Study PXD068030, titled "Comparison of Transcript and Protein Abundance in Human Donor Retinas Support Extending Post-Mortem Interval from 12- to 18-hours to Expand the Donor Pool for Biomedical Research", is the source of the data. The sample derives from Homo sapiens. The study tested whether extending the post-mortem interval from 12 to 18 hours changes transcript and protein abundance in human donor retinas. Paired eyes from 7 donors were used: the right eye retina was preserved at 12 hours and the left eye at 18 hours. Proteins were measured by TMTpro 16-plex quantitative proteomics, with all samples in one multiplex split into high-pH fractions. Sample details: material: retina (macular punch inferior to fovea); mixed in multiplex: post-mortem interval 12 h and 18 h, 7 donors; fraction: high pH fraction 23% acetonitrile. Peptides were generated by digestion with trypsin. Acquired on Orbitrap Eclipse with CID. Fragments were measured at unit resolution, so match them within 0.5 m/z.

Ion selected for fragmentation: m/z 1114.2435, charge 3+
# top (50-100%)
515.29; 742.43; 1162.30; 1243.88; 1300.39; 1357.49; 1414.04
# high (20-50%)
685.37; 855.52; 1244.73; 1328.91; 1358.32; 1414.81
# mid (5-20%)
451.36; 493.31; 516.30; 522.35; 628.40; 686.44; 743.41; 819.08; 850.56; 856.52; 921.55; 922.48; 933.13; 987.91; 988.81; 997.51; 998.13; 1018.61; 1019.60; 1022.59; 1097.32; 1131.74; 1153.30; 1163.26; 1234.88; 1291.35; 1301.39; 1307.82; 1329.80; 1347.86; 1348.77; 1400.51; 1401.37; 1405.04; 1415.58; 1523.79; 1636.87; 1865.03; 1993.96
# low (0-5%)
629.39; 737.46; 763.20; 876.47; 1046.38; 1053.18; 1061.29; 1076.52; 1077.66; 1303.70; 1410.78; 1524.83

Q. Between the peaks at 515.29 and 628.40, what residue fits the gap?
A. Gap: 113.11 | Match: leucine or isoleucine (L/I) | Residue mass: 113.08

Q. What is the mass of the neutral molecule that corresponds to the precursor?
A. 3339.709 Da, which is the difference m/z − 1.00728 multiplied by 3.

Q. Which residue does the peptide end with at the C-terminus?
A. The residue is arginine (R).

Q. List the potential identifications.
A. [TMTpro]-STPFLATGDSEILDLESELYLGGLPEGGR
Posterior probability: 0.99

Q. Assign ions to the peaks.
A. 515.29: y5 | 628.40: y6 | 685.37: y7 | 742.43: y8 | 855.52: y9 | 1018.61: y10 | 1347.86: y13 | 493.31: b2 | 737.46: b4 | 850.56: b5 | 921.55: b6 | 1022.59: b7 | 1410.78: b11 | 1523.79: b12 | 1636.87: b13 | 819.08: b13++ | 876.47: b14++ | 1865.03: b15 | 933.13: b15++ | 1993.96: b16 | 997.51: b16++ | 1162.30: b19++ | 1243.88: b20++ | 1300.39: b21++ | 1328.91: b22++ | 1357.49: b23++ | 1414.04: b24++ | 1153.30: b19-H2O++ | 1234.88: b20-H2O++ | 1291.35: b21-H2O++ | 1131.74: y11 or y21++ | 516.30: y5 13C | 629.39: y6 13C | 686.44: y7 13C | 743.41: y8 13C | 856.52: y9 13C | 1019.60: y10 13C | 1524.83: b12 13C

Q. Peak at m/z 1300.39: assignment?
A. The annotation at m/z 1300.39 is b21++, which stands for the first 21 residues (STPFLATGDSEILDLESELYL), charge 2+.

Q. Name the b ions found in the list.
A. b2, b4, b5, b6, b7, b11, b12, b13, b14, b15, b16, b19, b20, b21, b22, b23 and b24.

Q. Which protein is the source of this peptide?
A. Neurexin-2 (NRXN2, Q9P2S2), residues 608 to 636.

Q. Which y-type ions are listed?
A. y5, y6, y7, y8, y9, y10 and y13.